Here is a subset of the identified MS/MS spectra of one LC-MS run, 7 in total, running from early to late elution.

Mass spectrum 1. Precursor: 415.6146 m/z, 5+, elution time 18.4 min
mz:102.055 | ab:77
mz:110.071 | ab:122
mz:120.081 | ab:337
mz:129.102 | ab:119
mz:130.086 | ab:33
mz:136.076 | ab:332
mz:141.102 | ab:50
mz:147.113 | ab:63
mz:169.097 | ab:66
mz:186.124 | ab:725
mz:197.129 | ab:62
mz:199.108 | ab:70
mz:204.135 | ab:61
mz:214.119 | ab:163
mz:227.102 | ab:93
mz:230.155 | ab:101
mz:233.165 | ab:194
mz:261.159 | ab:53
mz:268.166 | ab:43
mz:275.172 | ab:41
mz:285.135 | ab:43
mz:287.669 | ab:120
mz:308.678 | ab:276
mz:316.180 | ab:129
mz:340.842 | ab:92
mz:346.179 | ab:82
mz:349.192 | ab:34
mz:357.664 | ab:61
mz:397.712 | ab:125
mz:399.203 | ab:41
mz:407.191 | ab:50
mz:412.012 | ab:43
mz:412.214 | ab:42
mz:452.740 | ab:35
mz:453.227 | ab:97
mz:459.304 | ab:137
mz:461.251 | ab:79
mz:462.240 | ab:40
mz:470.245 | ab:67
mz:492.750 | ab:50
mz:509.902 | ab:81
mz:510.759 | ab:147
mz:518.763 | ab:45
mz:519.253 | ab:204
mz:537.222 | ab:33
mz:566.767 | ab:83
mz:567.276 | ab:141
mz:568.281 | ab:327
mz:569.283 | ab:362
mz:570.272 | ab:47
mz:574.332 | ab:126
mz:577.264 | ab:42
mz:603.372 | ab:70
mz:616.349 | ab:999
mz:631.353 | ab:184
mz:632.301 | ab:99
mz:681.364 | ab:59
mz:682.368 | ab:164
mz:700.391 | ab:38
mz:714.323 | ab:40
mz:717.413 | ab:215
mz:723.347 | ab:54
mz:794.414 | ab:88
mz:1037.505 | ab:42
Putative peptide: QLVHFDKADPEYGN[Deamidated]GVRK, 0.90
Intensity explained: 37%
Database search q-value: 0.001
Source protein: catalase (Celly_3031, F0RDA6)
Protein positions: 458-475
Species: Cellulophaga lytica
Stretches of unproven order: Q1-D9, P10-E11, G15-R17
Ions assigned: 102.055 [imm E], 110.071 [imm H], 120.081 [imm F], 129.102 [y1-H2O], 130.086 [y1-NH3], 136.076 [imm Y], 147.113 [y1], 230.155 [y4^2], 287.669 [y5^2], 316.180 [y6^2], 340.842 [y9^3], 397.712 [y7^2], 412.012 [precursor-H2O^5], 412.214 [precursor-H2O^5 13C], 453.227 [y8-H2O^2], 459.304 [y4], 461.251 [b4-NH3], 510.759 [y9^2], 518.763 [b9-H2O^2], 519.253 [b9-NH3^2], 574.332 [y5], 631.353 [y6], 632.301 [b11-NH3^2], 723.347 [b6-NH3], 794.414 [y7], 1037.505 [b9-NH3]

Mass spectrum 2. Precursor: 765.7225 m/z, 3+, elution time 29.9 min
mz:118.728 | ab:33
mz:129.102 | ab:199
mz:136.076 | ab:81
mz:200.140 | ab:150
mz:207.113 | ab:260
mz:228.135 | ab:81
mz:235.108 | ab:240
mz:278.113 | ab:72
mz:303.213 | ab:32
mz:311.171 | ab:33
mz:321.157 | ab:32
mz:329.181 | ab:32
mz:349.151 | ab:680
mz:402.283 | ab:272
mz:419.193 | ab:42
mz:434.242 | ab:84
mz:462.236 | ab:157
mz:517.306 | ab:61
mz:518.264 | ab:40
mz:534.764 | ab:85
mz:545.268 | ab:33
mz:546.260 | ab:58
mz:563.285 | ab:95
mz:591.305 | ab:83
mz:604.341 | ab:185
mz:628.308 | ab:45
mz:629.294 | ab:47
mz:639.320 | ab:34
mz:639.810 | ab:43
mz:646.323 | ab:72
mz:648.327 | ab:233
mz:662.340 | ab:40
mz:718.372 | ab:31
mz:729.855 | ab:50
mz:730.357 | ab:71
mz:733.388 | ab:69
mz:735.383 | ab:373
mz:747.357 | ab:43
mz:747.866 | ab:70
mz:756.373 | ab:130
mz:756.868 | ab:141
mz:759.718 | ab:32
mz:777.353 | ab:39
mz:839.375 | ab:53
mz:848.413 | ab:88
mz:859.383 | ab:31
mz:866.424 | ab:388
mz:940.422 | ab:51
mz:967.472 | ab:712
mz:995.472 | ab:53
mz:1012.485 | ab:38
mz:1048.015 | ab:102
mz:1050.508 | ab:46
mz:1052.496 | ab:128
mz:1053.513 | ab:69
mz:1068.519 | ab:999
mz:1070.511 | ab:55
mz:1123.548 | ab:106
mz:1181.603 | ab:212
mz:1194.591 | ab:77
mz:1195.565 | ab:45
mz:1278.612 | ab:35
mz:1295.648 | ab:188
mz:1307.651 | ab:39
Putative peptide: AKAEAQMEKLAAGFDATESGLR picked at isotope +1, 0.90
Intensity explained: 13%
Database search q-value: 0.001
Source protein: Peptidyl-prolyl cis-trans isomerase (Celly_0136, F0RG11)
Protein positions: 186-207
Species: Cellulophaga lytica
Stretches of unproven order: A1-K2, E4-M7, T17-R22
Ions assigned: 200.140 [b2], 662.340 [y6], 718.372 [y14^2], 730.357 [b7], 733.388 [y7], 759.718 [precursor-NH3^3], 848.413 [y8], 859.383 [b8], 995.472 [y9], 1012.485 [y19^2], 1048.015 [y20^2], 1052.496 [y10], 1123.548 [y11], 1194.591 [y12], 1307.651 [y13]

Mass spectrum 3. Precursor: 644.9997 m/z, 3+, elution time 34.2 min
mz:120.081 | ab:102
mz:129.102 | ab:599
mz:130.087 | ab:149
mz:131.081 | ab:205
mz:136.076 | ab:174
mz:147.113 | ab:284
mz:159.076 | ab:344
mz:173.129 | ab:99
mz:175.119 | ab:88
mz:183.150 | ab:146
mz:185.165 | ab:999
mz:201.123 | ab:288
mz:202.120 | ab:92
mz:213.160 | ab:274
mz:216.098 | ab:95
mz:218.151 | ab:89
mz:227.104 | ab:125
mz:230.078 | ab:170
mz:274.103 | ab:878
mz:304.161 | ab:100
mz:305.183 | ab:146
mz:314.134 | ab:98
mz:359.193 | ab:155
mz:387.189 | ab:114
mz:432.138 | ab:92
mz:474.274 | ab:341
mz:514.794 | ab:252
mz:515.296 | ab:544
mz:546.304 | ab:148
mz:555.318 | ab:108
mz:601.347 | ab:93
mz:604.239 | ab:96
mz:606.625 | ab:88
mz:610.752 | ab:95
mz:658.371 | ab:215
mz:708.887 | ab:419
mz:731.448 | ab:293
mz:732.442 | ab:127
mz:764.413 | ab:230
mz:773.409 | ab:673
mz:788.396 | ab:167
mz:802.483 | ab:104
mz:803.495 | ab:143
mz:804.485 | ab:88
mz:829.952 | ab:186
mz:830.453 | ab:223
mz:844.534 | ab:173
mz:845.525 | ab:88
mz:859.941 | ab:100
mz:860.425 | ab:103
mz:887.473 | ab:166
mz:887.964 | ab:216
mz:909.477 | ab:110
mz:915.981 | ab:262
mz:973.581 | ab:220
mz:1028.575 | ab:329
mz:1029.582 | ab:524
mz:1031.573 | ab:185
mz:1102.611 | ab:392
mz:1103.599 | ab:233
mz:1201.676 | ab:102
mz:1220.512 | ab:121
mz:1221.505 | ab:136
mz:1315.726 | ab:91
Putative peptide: TGDIETNVEELGQKLSAK picked at isotope +1, 0.90
Intensity explained: 50%
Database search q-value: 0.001
Source protein: Diaminopimelate decarboxylase (lysA, F0RFY0)
Protein positions: 225-242
Species: Cellulophaga lytica
Stretches of unproven order: G12-L15
Ions assigned: 129.102 [y1-H2O], 130.087 [y1-NH3], 131.081 [a2], 147.113 [y1], 159.076 [b2], 201.123 [y2-NH3], 216.098 [int(TN)], 218.151 [y2], 274.103 [b3], 305.183 [y3], 359.193 [a4], 387.189 [b4], 601.347 [y11^2], 658.371 [y12^2], 708.887 [y13^2], 731.448 [y7], 764.413 [y14-H2O^2], 773.409 [y14^2], 829.952 [y15^2], 830.453 [y15^2 13C], 844.534 [y8], 887.473 [y16^2], 915.981 [y17^2], 973.581 [y9], 1102.611 [y10], 1201.676 [y11], 1315.726 [y12]

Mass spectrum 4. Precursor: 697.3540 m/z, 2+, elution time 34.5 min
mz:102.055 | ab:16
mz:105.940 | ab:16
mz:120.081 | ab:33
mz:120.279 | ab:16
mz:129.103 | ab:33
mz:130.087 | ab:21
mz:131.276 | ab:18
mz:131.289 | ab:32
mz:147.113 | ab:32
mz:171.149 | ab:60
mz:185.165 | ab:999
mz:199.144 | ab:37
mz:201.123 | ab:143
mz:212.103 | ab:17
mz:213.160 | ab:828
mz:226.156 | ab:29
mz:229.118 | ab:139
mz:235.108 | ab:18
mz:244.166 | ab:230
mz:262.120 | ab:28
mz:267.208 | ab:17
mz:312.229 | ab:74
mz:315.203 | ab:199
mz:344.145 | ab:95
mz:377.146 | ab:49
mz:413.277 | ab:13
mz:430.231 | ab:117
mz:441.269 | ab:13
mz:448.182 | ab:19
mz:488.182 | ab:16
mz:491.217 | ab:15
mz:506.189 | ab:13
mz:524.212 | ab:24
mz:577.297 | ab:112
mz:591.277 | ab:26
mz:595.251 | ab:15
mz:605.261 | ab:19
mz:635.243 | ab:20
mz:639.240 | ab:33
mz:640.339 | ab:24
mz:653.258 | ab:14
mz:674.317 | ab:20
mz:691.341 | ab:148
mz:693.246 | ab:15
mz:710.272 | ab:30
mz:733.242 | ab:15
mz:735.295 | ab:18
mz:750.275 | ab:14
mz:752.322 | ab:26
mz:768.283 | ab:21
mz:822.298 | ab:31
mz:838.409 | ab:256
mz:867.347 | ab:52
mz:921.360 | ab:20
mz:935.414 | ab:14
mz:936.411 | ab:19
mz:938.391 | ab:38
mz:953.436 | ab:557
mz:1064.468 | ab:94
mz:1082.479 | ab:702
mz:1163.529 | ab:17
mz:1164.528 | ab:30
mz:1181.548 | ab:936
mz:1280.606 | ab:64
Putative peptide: LVVEDFNFDAPK, 0.99
Intensity explained: 92%
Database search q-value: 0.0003
Source protein: Large ribosomal subunit protein uL4 (rplD, F0REZ3)
Protein positions: 124-135
Species: Cellulophaga lytica
Cleavage: one end was not made by the enzyme
Stretches of unproven order: none
Ions assigned: 102.055 [imm E], 120.081 [imm F], 129.103 [y1-H2O], 130.087 [y1-NH3], 147.113 [y1], 171.149 [int(VV-CO)], 185.165 [a2], 199.144 [int(VV)], 201.123 [int(VE-CO)], 213.160 [b2], 226.156 [y2-H2O], 229.118 [int(VE)], 244.166 [y2], 262.120 [int(FN)], 312.229 [b3], 315.203 [y3], 344.145 [int(VED)], 377.146 [int(DFN)], 413.277 [a4], 430.231 [y4], 441.269 [b4], 448.182 [int(NFDA)], 491.217 [int(VEDF)], 506.189 [int(EDFN)], 524.212 [int(DFNF)], 577.297 [y5], 591.277 [y10^2], 674.317 [y6-NH3], 691.341 [y6], 838.409 [y7], 936.411 [y8-NH3], 953.436 [y8], 1064.468 [y9-H2O], 1082.479 [y9], 1163.529 [y10-H2O], 1164.528 [y10-NH3], 1181.548 [y10], 1280.606 [y11]

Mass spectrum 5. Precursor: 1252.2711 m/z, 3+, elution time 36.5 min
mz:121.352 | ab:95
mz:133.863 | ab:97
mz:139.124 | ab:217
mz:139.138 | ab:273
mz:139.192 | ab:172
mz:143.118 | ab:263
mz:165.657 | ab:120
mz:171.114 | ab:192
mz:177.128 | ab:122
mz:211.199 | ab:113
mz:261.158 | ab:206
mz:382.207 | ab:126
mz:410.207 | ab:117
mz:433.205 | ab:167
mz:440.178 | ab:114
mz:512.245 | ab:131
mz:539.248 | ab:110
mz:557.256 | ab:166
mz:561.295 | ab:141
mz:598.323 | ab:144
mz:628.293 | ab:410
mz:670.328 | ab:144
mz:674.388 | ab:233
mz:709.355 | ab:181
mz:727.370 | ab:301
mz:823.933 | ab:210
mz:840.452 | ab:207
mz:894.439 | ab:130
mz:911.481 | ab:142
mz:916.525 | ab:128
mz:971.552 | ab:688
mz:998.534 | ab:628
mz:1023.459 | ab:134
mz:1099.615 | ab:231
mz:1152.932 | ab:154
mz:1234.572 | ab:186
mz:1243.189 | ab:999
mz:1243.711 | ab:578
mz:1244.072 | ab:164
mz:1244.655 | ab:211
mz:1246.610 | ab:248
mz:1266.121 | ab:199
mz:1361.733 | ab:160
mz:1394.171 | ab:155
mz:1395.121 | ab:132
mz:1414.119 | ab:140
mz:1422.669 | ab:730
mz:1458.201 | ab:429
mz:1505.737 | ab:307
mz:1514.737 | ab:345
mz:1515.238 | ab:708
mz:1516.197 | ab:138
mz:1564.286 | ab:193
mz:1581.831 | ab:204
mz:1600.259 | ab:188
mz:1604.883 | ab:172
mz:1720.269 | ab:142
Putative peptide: GIEEGAAVLAGGEAGNYEGELADGYYVQPTVLKGDNK, 0.90
Intensity explained: 52%
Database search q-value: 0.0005
Source protein: Aldehyde Dehydrogenase (Celly_1449, F0RIE5)
Protein positions: 353-389
Species: Cellulophaga lytica
Cleavage: one end was not made by the enzyme
Stretches of unproven order: G1-I2, E3-A6, G12-D23, G24-Y25, Y26-V27, P29-V31, G34-D35, N36-K37
Ions assigned: 143.118 [a2], 171.114 [b2], 261.158 [y2], 433.205 [y4], 539.248 [b6-H2O], 557.256 [b6], 561.295 [y5], 628.293 [b7], 674.388 [y6], 709.355 [b8-H2O], 727.370 [b8], 840.452 [b9], 911.481 [b10], 971.552 [y9], 1099.615 [y10], 1246.610 [precursor-NH3^3], 1361.733 [y12], 1394.171 [y26^2], 1422.669 [y27^2], 1458.201 [y28^2], 1505.737 [y29-H2O^2], 1514.737 [y29^2], 1515.238 [y29^2 13C], 1564.286 [y30^2], 1581.831 [y14]

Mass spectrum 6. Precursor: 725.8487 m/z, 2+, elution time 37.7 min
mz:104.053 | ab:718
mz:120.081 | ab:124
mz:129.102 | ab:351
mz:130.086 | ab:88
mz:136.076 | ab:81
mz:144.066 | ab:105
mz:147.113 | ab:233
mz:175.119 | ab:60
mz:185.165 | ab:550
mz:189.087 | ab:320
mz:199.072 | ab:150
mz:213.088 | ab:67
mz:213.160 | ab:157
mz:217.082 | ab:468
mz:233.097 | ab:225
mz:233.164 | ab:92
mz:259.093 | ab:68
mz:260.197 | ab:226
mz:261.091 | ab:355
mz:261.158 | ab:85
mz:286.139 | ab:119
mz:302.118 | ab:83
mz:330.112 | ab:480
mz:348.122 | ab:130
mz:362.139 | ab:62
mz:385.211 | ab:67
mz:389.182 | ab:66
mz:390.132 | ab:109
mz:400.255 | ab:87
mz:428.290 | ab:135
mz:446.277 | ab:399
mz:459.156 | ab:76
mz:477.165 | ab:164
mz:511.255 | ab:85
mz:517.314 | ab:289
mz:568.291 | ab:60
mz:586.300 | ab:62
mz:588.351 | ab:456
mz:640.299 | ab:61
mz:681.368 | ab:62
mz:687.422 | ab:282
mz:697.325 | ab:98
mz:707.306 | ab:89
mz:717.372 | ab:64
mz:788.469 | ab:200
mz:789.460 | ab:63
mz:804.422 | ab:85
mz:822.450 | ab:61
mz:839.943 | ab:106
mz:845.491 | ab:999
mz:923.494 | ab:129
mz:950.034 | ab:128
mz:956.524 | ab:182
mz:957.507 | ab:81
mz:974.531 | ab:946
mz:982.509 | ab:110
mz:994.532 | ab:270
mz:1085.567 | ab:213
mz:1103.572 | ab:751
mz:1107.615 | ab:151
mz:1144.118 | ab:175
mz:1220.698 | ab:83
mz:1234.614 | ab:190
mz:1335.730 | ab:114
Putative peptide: DTMEEGTVAAWLK, 0.99
Intensity explained: 70%
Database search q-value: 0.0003
Source protein: Dihydrolipoamide acetyltransferase component of pyruvate dehydrogenase complex (Celly_2072, F0REB8)
Species: Cellulophaga lytica
Cleavage: one end was not made by the enzyme
Stretches of unproven order: D1-T2
Ions assigned: 104.053 [imm M], 129.102 [y1-H2O], 130.086 [y1-NH3], 147.113 [y1], 189.087 [a2], 199.072 [b2-H2O], 217.082 [b2], 233.097 [int(TM)], 259.093 [int(EE)], 260.197 [y2], 261.091 [int(ME)], 330.112 [b3-H2O], 348.122 [b3], 362.139 [int(TME)], 390.132 [int(MEE)], 446.277 [y3], 459.156 [b4-H2O], 477.165 [b4], 517.314 [y4], 588.351 [y5], 687.422 [y6], 788.469 [y7], 845.491 [y8], 956.524 [y9-H2O], 957.507 [y9-NH3], 974.531 [y9], 1085.567 [y10-H2O], 1103.572 [y10], 1234.614 [y11]

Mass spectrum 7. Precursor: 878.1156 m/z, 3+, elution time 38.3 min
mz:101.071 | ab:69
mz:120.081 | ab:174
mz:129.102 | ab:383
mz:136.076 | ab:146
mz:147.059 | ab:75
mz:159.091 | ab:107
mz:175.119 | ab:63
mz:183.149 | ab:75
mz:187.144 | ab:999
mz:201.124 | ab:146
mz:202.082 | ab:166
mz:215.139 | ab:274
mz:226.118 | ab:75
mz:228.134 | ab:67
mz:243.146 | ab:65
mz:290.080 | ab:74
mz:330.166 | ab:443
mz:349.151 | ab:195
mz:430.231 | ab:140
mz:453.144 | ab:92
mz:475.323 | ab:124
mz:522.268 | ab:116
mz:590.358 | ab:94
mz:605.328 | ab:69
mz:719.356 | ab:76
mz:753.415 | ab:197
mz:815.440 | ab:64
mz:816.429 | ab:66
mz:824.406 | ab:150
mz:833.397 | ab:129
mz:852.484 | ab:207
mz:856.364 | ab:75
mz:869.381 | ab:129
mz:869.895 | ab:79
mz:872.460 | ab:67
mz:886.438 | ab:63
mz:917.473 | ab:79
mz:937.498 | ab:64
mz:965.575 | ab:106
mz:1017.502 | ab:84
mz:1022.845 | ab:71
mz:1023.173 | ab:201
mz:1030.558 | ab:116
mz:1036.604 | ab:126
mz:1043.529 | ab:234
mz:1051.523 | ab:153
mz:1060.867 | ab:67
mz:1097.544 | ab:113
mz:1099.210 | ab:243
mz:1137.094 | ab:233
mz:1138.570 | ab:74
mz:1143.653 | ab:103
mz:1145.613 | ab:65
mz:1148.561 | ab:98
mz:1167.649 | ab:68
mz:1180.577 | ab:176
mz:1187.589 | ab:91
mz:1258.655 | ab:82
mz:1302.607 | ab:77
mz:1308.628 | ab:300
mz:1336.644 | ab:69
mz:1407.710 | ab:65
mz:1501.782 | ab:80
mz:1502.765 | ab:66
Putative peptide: KFTVEPGGTIIWDGSPLNAEVNMR picked at isotope +1, 0.99
Intensity explained: 19%
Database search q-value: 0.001
Source protein: Translocation and assembly module TamB C-terminal domain-containing protein (Celly_2596, F0RIR9)
Protein positions: 1190-1213
Species: Cellulophaga lytica
Stretches of unproven order: K1-E5, P6-G8, P16-L17, A19-M23
Ions assigned: 120.081 [imm F], 159.091 [imm W], 175.119 [y1], 522.268 [y9^2], 605.328 [b5], 719.356 [y6], 816.429 [b8], 833.397 [y7], 917.473 [b9], 1030.558 [b10], 1043.529 [y9], 1097.544 [b21-H2O^2], 1143.653 [b11], 1187.589 [y11], 1302.607 [y12], 1501.782 [b14]

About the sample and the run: Species listed for the study: Cellulophaga lytica and Pseudosulfitobacter pseudonitzschiae. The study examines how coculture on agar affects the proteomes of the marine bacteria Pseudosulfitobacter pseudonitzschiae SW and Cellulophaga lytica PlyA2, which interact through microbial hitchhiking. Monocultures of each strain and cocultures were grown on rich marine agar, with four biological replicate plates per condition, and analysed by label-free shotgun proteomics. Experimental condition: material: cells from agar colonies; medium: RMAR agar (1.2% agar). Digestion protease: trypsin. Note that the data were acquired on Orbitrap Exploris 480 with HCD fragmentation.